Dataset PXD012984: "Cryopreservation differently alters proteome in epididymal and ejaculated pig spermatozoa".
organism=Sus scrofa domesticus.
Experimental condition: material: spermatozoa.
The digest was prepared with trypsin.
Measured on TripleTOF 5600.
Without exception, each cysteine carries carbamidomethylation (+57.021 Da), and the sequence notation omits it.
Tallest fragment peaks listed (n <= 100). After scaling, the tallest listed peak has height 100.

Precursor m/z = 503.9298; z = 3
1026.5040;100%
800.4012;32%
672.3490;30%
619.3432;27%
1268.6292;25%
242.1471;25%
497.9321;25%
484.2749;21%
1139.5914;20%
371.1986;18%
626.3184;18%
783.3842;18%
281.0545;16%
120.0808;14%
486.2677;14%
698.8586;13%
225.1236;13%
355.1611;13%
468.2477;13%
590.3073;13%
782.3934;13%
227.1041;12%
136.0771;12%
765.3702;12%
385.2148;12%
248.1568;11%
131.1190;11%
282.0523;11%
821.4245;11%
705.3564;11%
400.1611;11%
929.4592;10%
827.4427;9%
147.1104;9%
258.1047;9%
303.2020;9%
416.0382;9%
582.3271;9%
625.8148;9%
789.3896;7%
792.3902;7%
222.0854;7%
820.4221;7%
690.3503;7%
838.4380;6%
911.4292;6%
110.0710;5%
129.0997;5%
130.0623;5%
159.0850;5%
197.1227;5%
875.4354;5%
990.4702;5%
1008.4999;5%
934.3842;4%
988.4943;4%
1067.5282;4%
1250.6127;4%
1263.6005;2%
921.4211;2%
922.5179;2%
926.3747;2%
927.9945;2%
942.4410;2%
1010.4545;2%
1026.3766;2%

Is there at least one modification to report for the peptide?
The answer is no.

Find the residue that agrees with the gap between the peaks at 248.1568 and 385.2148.
Difference 137.0580, in line with histidine (H) (residue mass 137.0589).

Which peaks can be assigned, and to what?
y1 = 147.1104; y2 = 248.1568; y3 = 385.2148; y4 = 486.2677; y5 = 672.3490; y6 = 800.4012; y7 = 929.4592; y8 = 1026.5040; y9 = 1139.5914; y10 = 1268.6292; y11²⁺ = 698.8586; b2 = 242.1471; b3 = 371.1986; b4 = 484.2749; b7 = 838.4380; y4-H2O = 468.2477; y6-H2O = 782.3934; y6-NH3 = 783.3842; y7-H2O = 911.4292; y8-H2O = 1008.4999; y10-H2O = 1250.6127; y10-H2O²⁺ = 625.8148; b2-NH3 = 225.1236; b7-H2O = 820.4221; parent-H2O³⁺ = 497.9321; internal-PE = 227.1041; internal-PEQ = 355.1611; immonium H = 110.0710

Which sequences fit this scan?
LQELPEQWTHTK (prob. 99%)

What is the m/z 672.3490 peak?
The peak at m/z 672.3490 is assigned to y5, which represents the last 5 residues (WTHTK), charge 1+.

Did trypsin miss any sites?
Zero.

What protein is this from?
Dynein axonemal heavy chain 17 (DNAH17, A0A8D0VEH4), residues 1168 to 1179; the same sequence is also encoded elsewhere (other genes: 19).